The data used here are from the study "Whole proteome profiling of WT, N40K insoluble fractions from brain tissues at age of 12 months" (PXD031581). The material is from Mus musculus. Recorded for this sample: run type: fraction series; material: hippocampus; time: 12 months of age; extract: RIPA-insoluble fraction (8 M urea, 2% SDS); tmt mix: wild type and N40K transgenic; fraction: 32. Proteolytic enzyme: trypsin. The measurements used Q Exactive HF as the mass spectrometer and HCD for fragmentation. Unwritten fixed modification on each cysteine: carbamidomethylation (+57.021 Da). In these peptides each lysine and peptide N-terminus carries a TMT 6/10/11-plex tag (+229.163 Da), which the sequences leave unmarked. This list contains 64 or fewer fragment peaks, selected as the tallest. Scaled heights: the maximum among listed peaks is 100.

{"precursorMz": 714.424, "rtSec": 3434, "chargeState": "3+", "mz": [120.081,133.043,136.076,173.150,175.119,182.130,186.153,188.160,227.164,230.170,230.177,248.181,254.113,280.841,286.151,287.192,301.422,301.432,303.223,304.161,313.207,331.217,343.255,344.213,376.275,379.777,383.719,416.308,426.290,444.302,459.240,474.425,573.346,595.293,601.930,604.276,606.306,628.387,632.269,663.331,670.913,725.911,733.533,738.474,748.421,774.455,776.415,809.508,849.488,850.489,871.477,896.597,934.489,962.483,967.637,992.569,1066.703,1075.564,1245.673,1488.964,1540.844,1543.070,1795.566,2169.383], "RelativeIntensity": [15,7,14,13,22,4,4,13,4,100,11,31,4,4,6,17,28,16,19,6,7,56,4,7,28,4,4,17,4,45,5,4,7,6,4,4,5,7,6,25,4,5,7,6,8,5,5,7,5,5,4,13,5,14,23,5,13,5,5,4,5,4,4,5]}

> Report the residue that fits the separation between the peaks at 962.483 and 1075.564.
They sit 113.081 apart, and that matches leucine or isoleucine (L/I) (residue mass 113.084).

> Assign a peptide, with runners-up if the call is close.
TLPSSSCLVAYKK 0.99

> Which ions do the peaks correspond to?
y1 = 376.275 | y2 = 733.533 | y3 = 896.597 | y4 = 967.637 | y5 = 1066.703 | y11(2+) = 849.488 | b1 = 331.217 | b2 = 444.302 | b4 = 628.387 | b7 = 962.483 | b8 = 1075.564 | b10 = 1245.673 | b2-H2O = 426.290 | a1 = 303.223 | a2 = 416.308 | a7 = 934.489 | internal PSSSCL = 632.269 | imm C(cam) = 133.043 | imm Y = 136.076 | intact tag = 230.170

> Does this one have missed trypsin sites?
1, on the C-terminal side of K12.

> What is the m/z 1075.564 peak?
You are looking at b8 at m/z 1075.564, which corresponds to the first 8 residues (TLPSSSCL), charge 1+.

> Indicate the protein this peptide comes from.
Disks large-associated protein 4 (Dlgap4, B1AZP2), residues 547 to 559.